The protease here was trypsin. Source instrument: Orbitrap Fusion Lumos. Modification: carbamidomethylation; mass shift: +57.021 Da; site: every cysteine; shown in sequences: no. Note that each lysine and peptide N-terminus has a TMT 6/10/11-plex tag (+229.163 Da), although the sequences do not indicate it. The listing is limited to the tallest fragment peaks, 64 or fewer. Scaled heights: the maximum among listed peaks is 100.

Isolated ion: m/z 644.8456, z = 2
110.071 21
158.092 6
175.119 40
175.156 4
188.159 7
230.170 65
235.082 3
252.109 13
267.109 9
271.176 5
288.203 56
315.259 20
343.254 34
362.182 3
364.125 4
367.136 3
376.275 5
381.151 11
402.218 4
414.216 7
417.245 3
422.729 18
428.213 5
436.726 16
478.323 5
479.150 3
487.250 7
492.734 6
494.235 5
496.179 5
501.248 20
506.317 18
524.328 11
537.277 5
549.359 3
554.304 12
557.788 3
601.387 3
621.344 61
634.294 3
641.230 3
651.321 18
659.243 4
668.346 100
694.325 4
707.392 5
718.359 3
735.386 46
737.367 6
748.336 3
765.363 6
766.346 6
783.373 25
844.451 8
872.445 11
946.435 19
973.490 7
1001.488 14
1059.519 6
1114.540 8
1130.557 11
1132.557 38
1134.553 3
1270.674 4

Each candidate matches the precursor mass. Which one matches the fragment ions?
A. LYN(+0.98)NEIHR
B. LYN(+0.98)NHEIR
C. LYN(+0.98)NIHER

B, namely LYN(+0.98)NHEIR. Matched b and y fragment ions: 10 for A, 16 for B and 10 for C.

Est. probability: 0.99
Peak identities: 110.071 = immonium H | 158.092 = y1-NH3 | 175.119 = y1 | 230.170 = tag ion | 252.109 = internal NH | 267.109 = internal HE | 271.176 = y2-NH3 | 288.203 = y2 | 315.259 = a1 | 343.254 = b1 | 367.136 = internal N(+0.98)NH | 381.151 = internal NHE | 417.245 = y3 | 428.213 = b5-NH3^2 | 436.726 = b5^2 | 478.323 = a2 | 492.734 = b6-NH3^2 | 494.235 = internal NHEI | 496.179 = internal N(+0.98)NHE | 501.248 = b6^2 | 506.317 = b2 | 537.277 = y4-NH3 | 554.304 = y4 | 557.788 = b7^2 | 621.344 = b3 | 651.321 = y5-NH3 | 668.346 = y5 | 707.392 = a4 | 718.359 = b4-NH3 | 735.386 = b4 | 765.363 = y6-H2O | 766.346 = y6-NH3 | 783.373 = y6 | 844.451 = a5 | 872.445 = b5 | 946.435 = y7 | 973.490 = a6 | 1001.488 = b6